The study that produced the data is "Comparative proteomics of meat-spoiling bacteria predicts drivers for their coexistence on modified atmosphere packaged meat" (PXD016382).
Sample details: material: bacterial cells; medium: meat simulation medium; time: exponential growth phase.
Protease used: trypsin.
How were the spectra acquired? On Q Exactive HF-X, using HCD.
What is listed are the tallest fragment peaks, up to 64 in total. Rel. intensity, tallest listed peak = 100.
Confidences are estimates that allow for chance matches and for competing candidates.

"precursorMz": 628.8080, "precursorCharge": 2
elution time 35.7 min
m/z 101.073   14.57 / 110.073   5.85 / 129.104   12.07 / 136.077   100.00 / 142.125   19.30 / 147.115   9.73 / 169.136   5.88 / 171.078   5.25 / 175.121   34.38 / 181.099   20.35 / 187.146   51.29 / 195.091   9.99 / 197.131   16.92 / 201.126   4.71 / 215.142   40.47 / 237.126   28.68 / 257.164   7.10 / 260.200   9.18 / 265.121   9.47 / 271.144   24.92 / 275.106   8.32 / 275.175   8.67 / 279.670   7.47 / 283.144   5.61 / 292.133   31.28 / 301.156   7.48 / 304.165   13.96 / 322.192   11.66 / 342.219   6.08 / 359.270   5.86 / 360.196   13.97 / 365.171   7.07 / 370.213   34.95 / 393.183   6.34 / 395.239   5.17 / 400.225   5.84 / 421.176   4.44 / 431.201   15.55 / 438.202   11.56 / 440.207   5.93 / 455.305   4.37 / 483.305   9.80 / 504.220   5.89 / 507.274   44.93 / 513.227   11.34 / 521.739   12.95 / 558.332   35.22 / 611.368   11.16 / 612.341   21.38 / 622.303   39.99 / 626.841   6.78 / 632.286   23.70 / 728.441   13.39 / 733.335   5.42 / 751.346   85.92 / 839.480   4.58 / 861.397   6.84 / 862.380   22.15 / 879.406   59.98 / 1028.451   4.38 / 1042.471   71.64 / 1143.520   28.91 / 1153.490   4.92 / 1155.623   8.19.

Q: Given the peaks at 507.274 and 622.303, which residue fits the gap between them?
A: The gap amounts to 115.029; the matching residue is aspartate (D) at residue mass 115.027.

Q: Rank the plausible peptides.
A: ITYQEDGQFR, probability 99%

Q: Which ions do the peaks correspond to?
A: [(175.121, "y1"), (322.192, "y2"), (507.274, "y4"), (622.303, "y5"), (751.346, "y6"), (879.406, "y7"), (440.207, "y7++"), (1042.471, "y8"), (521.739, "y8++"), (1143.520, "y9"), (215.142, "b2"), (733.335, "y6-H2O"), (861.397, "y7-H2O"), (862.380, "y7-NH3"), (431.201, "y7-H2O++"), (513.227, "y8-NH3++"), (197.131, "b2-H2O"), (360.196, "b3-H2O"), (187.146, "a2"), (237.126, "TY-CO internal"), (265.121, "TY internal"), (292.133, "YQ internal"), (393.183, "TYQ internal"), (421.176, "YQE internal"), (101.073, "imm. Q"), (136.077, "imm. Y")]

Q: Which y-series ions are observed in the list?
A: y1, y2, y4, y5, y6, y7, y8 and y9.

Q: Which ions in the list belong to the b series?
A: b2.